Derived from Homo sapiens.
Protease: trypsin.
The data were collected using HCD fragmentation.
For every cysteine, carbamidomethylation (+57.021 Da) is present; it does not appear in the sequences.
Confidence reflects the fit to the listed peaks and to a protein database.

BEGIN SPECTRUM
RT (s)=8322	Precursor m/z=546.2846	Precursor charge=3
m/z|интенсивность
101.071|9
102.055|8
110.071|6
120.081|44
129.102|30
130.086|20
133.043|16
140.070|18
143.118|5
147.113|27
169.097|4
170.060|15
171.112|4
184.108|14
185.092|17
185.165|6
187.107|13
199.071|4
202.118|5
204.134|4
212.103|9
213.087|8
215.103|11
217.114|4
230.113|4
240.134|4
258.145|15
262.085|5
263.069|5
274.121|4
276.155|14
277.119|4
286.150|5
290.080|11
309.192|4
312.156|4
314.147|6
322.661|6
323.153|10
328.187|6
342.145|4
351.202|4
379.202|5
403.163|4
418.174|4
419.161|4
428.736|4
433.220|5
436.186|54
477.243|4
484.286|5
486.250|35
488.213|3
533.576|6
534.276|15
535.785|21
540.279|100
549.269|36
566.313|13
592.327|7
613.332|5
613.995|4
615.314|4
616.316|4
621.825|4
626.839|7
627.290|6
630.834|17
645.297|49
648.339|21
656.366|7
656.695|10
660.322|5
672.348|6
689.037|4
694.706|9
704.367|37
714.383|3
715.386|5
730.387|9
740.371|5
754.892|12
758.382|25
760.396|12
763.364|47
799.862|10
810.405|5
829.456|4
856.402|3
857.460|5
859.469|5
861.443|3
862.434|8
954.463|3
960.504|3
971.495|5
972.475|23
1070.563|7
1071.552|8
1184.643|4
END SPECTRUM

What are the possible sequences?
1. QTFERLVDVICEK - 0.99

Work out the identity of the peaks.
y1 +K at 147.113, y2 +E at 276.155, y3 +C at 436.186, y4 +I at 549.269, y5 +V at 648.339, y6 +D at 763.364, y7 +V at 862.434, y9(2+) +RL at 566.313, y10(2+) +E at 630.834, y11(2+) +F at 704.367, y12(2+) +T at 754.892, b2 +QT at 230.113, y1-H2O at 129.102, y1-NH3 at 130.086, y2-H2O at 258.145, y3-H2O at 418.174, y3-NH3 at 419.161, y10-H2O(2+) at 621.825, b2-H2O at 212.103, b2-NH3 at 213.087, b4-H2O at 488.213, b5-NH3 at 645.297, b5-H2O(2+) at 322.661, b5-NH3(2+) at 323.153, b6-NH3 at 758.382, b6-H2O(2+) at 379.202, b7-H2O(2+) at 428.736, b8-H2O at 971.495, b8-NH3 at 972.475, b8-H2O(2+) at 486.250, b9-H2O at 1070.563, b9-NH3 at 1071.552, b9-H2O(2+) at 535.785, b10-H2O(2+) at 592.327, b11-H2O(2+) at 672.348, a1 at 101.071, a2 at 202.118, p-H2O(3+) at 540.279, int. VD-CO at 187.107, int. VD at 215.103, int. CE-CO at 262.085, int. IC at 274.121, int. FE at 277.119, int. ER at 286.150, int. CE at 290.080, int. LVD at 328.187, int. ICE at 403.163, int. FER at 433.220, int. RLVD at 484.286, Imm-E at 102.055, Imm-F at 120.081, Imm-C(cam) at 133.043

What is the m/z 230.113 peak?
The peak at m/z 230.113 is b2: the first 2 residues (QT), charge 1+.

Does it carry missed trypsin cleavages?
No cut occurred after R5, so the count is 1.

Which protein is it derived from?
Ras-related protein Rab-3A (RAB3A, P20336), residues 174 to 186.